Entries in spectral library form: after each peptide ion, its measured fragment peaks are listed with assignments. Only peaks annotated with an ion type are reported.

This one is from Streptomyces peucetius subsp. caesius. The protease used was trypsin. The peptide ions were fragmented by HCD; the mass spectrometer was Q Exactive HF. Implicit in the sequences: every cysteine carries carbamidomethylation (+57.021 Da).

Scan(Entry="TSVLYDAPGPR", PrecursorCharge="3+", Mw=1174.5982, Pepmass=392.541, mzs=[86.097, 88.040, 112.087, 136.076, 158.093, 171.076, 175.119, 189.088, 213.627, 255.146, 270.144, 272.171, 288.156, 329.193, 383.230, 409.221, 426.246, 497.286], intensities=[1000, 102, 103, 625, 159, 73, 561, 72, 388, 120, 284, 137, 173, 235, 72, 145, 712, 87], annotation=["L/I immonium", "D immonium", "R-NH3 immonium", "Y immonium", "y1-NH3+", "b2-H2O+", "y1+", "b2+", "y4++", "y2-NH3+", "b3-H2O+", "y2+", "b3+", "y3+", "b4-H2O+", "y4-NH3+", "y4+", "y5+"])
Posterior probability: 99%

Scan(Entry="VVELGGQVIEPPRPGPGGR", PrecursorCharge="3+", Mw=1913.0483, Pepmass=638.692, mzs=[155.081, 158.094, 171.149, 175.119, 186.088, 199.144, 243.109, 328.186, 342.177, 356.194, 445.752, 510.277, 566.814, 616.354, 708.891, 737.401, 793.935, 858.466, 873.472, 890.491], intensities=[98, 84, 840, 268, 168, 601, 171, 301, 101, 105, 1000, 127, 340, 193, 211, 863, 393, 435, 538, 189], annotation=["internal PG", "y1-NH3+", "a2+", "y1+", "internal GQ", "b2+", "internal GGQ", "b3+", "internal GGQV", "internal LGGQ", "y9++", "y10++", "y11++", "y12++", "y14++", "y15++", "y16++", "y17++", "y9-NH3+", "y9+"])
Posterior probability: 99%